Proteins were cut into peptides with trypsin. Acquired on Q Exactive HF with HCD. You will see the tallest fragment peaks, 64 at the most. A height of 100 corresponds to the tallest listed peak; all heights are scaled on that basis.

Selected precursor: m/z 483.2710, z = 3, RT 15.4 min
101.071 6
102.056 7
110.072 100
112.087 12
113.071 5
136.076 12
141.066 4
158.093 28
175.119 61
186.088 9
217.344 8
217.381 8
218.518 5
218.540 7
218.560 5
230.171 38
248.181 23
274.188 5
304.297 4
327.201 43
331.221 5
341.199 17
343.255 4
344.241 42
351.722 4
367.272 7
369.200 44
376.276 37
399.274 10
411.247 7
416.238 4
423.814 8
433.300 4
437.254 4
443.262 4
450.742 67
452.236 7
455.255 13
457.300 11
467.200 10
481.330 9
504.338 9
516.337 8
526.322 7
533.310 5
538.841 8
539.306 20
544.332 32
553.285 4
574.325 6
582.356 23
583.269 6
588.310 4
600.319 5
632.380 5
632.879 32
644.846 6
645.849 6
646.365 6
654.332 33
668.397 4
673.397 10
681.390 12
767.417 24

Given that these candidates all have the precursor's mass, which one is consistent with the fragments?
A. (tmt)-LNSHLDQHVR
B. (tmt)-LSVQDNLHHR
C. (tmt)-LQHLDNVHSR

Answer A: (tmt)-LNSHLDQHVR. Per candidate, the matched b and y ions number 13 for A, 3 for B and 3 for C.

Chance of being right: 99%
Ions assigned: y1 at 175.119; y2 at 274.188; y3 at 411.247; y4 at 539.306; y5 at 654.332; y6 at 767.417; y9^2 at 553.285; b1 at 343.255; b2 at 457.300; b3 at 544.332; b4 at 681.390; b4^2 at 341.199; b6^2 at 455.255; y1-17 at 158.093; b3-18 at 526.322; a3 at 516.337; Imm-Q at 101.071; Imm-H at 110.072; Imm-R-17 at 112.087; whole tag at 230.171